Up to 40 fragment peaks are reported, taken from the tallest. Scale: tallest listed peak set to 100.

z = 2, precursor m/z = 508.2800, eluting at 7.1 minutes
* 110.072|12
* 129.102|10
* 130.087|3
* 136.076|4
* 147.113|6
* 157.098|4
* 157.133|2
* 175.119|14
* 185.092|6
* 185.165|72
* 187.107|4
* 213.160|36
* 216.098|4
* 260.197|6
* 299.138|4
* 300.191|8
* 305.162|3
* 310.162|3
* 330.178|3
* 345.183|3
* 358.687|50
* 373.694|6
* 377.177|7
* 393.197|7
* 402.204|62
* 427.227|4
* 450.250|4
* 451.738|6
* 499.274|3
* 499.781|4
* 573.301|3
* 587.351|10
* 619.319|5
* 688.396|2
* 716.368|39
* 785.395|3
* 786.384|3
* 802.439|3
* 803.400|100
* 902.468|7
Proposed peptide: LVSPK(+114.04)SDR (confidence 99%)
PTMs: a diglycine remnant of ubiquitin on K5 | Molecular formula: C42H74N14O15 | Calculated mass: 1014.5458 Da | Error: -0.4 ppm | Explained intensity: 83% | Backbone bonds with an ion: 6 of 7 | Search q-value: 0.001 | Observed mass: 1014.545 Da
Fragment annotation: int(SP-CO) 157.10 | y1 175.12 | int(SP) 185.09 | a2 185.17 | int(VS) 187.11 | b2 213.16 | b3 300.19 | y4^2 310.16 | int(K(+114.04)S) 330.18 | y5^2 358.69 | y3 377.18 | y6-H2O^2 393.20 | y6^2 402.20 | int(SPK(+114.04)) 427.23 | y7^2 451.74 | prec-H2O^2 499.27 | y4 619.32 | y5 716.37 | y6-H2O 785.40 | y6 803.40 | y7 902.47

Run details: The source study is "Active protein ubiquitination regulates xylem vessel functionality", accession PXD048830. Biological source: Arabidopsis thaliana. Sample conditions: material: seedling; treatment: dexamethasone (DEX); dose: 10 uM; time: 6 h; medium: Murashige and Skoog medium; extract: ubiquitin remnant (K-ε-GG) peptide immunoprecipitation. Enzyme: trypsin. Measured on Q Exactive Plus (HCD).